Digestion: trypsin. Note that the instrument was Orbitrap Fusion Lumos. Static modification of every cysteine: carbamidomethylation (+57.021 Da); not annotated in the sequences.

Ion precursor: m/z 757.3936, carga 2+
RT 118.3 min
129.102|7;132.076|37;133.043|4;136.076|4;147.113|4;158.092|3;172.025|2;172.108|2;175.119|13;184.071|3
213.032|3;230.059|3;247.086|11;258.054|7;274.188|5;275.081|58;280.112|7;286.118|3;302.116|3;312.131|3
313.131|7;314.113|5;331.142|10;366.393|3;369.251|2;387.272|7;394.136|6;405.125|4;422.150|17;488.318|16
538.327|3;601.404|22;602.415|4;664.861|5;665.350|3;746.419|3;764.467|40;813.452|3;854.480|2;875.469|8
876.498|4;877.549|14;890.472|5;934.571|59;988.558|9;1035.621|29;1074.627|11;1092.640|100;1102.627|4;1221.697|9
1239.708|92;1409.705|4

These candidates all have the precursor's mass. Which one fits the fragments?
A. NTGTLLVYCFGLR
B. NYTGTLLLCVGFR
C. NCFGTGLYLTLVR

C fits best.

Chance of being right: 0.99
What each peak is: [(133.04, "immonium C(cam)"), (136.08, "immonium Y"), (158.09, "y1-NH3"), (175.12, "y1"), (247.09, "a2"), (258.05, "b2-NH3"), (274.19, "y2"), (275.08, "b2"), (387.27, "y3"), (405.13, "b3-NH3"), (422.15, "b3"), (488.32, "y4"), (601.40, "y5"), (764.47, "y6"), (877.55, "y7"), (934.57, "y8"), (1035.62, "y9"), (1074.63, "y10-H2O"), (1092.64, "y10"), (1221.70, "y11-H2O"), (1239.71, "y11")]